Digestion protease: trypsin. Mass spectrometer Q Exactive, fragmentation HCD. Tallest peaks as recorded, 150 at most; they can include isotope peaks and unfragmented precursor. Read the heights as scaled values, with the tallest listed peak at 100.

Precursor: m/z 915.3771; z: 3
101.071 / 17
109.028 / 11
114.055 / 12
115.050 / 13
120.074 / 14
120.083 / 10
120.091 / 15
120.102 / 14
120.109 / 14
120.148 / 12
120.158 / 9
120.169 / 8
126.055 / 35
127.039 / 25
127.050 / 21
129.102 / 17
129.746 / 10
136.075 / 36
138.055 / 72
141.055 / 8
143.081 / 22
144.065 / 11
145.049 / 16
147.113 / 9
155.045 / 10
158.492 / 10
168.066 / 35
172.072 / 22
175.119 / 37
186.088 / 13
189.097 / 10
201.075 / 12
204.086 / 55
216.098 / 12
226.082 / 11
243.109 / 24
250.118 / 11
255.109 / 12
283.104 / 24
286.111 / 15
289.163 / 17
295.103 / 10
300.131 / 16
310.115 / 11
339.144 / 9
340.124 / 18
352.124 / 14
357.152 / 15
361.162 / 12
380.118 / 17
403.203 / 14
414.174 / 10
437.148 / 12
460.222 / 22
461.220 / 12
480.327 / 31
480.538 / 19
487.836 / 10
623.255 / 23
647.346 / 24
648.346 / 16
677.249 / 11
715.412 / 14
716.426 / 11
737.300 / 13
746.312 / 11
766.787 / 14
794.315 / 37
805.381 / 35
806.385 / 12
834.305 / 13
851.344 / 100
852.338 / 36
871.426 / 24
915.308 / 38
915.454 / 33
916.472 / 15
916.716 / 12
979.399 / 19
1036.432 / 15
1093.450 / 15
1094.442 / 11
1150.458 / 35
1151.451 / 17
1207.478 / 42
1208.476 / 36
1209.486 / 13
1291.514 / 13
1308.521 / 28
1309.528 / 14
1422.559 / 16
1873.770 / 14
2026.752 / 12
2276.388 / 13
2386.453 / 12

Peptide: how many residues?
Peptide length = 30 residues.

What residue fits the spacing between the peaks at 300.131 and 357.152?
Taking the difference yields 57.021, in agreement with glycine (G), residue mass 57.021.

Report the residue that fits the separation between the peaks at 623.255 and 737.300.
The peaks are 114.045 apart, matching asparagine (N) with residue mass 114.043.

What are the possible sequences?
GNQGGGQGFAGNNYNTGGGGQGGNM(diox)GGGNR
ID confidence: fairly high, 90%

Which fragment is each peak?
immonium Q (101.07), internal GG (115.05), immonium F (120.08), immonium Y (136.08), b2-NH3 (155.05), b2 (172.07), y1 (175.12), internal QG (186.09), internal NT (216.10), internal NQ (243.11), b3-NH3 (283.10), y2 (289.16), b3 (300.13), b4-H2O (339.14), b4-NH3 (340.12), b4 (357.15), y4 (403.20), b5 (414.17), y5 (460.22), y6 (623.26), y7 (737.30), y8 (794.32), y9-NH3 (834.31), y9 (851.34), y10 (979.40), y11 (1036.43), y12 (1093.45), y13 (1150.46), y14 (1207.48), y14 iso1 (1208.48), y14 iso2 (1209.49), y15-NH3 (1291.51), y15 (1308.52), y15 iso1 (1309.53), y16 (1422.56)

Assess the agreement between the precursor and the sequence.
Calc. m/z 915.3785, error -1.6 ppm.

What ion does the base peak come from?
m/z: 851.344 | Ion: y9 | Description: the last 9 residues (GGNMGGGNR), charge 1+

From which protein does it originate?
Heterogeneous nuclear ribonucleoprotein 87F (Hrb87F, P48810), residues 354 to 383.